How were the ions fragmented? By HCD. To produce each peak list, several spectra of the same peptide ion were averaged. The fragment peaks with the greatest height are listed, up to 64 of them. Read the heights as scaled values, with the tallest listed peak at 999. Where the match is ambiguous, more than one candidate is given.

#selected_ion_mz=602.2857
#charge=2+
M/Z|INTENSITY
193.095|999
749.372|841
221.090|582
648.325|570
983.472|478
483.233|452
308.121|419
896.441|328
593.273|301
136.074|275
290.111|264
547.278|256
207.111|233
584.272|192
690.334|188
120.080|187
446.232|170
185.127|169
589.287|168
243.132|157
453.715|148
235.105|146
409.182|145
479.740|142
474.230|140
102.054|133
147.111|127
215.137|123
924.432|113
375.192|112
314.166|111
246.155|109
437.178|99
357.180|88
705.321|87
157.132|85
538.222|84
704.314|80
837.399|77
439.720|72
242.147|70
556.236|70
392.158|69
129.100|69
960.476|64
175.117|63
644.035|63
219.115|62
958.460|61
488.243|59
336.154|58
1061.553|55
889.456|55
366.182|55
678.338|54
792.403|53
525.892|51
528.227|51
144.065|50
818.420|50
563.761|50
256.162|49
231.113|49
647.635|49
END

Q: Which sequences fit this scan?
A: GYSFTTTAERA (99%)

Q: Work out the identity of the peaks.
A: E immonium at 102.054, F immonium at 120.080, Y immonium at 136.074, a2 at 193.095, int(SF-CO) at 207.111, b2 at 221.090, int(SF) at 235.105, y2 at 246.155, b3-H2O at 290.111, b3 at 308.121, int(SFT) at 336.154, y3-H2O at 357.180, y7-H2O 2+ at 366.182, y3 at 375.192, b4-H2O at 437.178, y8-H2O 2+ at 439.720, y4 at 446.232, y9-H2O 2+ at 483.233, b5-H2O at 538.222, y5 at 547.278, b5 at 556.236, p-H2O 2+ at 593.273, y6 at 648.325, y7 at 749.372, y8 at 896.441, y9 at 983.472

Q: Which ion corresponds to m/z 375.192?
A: It is y3 at m/z 375.192: the last 3 residues (ERA), charge 1+.

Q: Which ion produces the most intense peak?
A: The peak at m/z 193.095 is a2: the first 2 residues (GY), charge 1+, minus CO.